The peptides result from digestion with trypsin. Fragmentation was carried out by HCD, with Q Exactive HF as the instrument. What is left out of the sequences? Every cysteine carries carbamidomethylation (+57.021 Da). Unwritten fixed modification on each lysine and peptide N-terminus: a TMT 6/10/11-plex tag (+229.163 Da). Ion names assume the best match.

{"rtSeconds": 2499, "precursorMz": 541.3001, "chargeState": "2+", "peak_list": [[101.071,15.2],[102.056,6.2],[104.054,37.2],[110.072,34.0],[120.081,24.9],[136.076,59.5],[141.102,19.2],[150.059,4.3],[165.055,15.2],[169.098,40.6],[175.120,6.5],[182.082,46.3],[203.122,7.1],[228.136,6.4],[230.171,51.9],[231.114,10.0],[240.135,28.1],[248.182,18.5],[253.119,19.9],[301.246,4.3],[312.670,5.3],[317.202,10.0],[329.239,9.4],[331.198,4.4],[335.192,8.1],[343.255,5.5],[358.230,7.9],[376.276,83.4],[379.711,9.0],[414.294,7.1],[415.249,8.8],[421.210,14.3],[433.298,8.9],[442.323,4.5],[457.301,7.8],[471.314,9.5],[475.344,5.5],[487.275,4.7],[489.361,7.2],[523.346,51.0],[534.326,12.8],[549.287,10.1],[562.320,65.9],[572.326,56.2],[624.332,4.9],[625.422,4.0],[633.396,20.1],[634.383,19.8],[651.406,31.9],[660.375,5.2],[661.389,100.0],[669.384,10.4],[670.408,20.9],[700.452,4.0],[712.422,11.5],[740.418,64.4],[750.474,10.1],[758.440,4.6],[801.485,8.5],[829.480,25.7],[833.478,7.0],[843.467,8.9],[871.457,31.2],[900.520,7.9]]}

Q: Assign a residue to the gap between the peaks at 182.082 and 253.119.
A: The spacing comes out at 71.037. That corresponds to alanine (A), residue mass 71.037.

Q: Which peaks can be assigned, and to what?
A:
y_1 +Y	182.082
y_2 +A	253.119
y_4 +PA	421.210
b_1 +Q	358.230
b_2 +G	415.249
b_3 +F	562.320
b_4 +V	661.389
b_5 +P	758.440
b_6 +A	829.480
b_7 +A	900.520
a_3	534.326
a_4	633.396
a_6	801.485
int PAA	240.135
imm Q	101.071
imm F	120.081
imm Y	136.076
cleaved tag	230.171

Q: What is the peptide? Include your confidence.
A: QGFVPAAY
Assignment confidence: 0.99
Also possible: n/a

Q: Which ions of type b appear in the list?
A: b1, b2, b3, b4, b5, b6 and b7.